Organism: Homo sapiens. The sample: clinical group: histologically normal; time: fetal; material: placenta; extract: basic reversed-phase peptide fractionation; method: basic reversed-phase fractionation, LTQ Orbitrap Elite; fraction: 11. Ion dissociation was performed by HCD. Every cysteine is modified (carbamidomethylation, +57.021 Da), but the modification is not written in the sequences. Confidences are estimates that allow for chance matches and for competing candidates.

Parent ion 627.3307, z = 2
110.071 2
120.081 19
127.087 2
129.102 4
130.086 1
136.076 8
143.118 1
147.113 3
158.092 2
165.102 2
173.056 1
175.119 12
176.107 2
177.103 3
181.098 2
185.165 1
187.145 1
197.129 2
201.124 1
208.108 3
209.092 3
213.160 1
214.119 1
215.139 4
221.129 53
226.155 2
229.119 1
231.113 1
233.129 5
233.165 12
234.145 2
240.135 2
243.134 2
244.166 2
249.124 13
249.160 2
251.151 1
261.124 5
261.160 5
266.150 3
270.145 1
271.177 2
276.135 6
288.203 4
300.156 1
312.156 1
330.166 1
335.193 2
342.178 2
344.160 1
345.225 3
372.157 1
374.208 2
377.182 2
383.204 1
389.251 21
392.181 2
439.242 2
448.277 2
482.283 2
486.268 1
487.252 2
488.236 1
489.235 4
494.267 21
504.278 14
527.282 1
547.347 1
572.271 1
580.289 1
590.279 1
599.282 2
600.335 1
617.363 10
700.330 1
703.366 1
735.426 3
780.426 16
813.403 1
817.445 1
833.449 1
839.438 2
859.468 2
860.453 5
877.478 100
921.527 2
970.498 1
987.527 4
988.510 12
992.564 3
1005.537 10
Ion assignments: 175.119 = y1, 288.203 = y2, 389.251 = y3, 504.278 = y4, 617.363 = y5, 780.426 = y6, 877.478 = y7, 439.242 = y7++, 1005.537 = y8, 249.124 = b2, 377.182 = b3, 158.092 = y1-NH3, 271.177 = y2-NH3, 486.268 = y4-H2O, 487.252 = y4-NH3, 600.335 = y5-NH3, 859.468 = y7-H2O, 860.453 = y7-NH3, 987.527 = y8-H2O, 988.510 = y8-NH3, 494.267 = y8-H2O++, 231.113 = b2-H2O, 221.129 = a2, 187.145 = int. TL-CO, 197.129 = int. TL-H2O, 201.124 = int. LD-CO, 215.139 = int. TL, 229.119 = int. LD, 233.129 = int. PY-CO, 261.124 = int. PY, 276.135 = int. FQ, 312.156 = int. LDT-H2O, 330.166 = int. LDT, 374.208 = int. PYL, 392.181 = int. YLD, 489.235 = int. PYLD, 590.279 = int. PYLDT, 703.366 = int. PYLDTL, 120.081 = imm(F), 136.076 = imm(Y)
Putative IDs: {"TFQPYLDTLR": "very high, 99%"}
Modifications: none
Formula: C58H88N14O17
Share of listed intensity explained: 78%
Backbone bonds with an ion: 8 of 9
Taxon: Homo sapiens
Residues the ladder does not order: T1-F2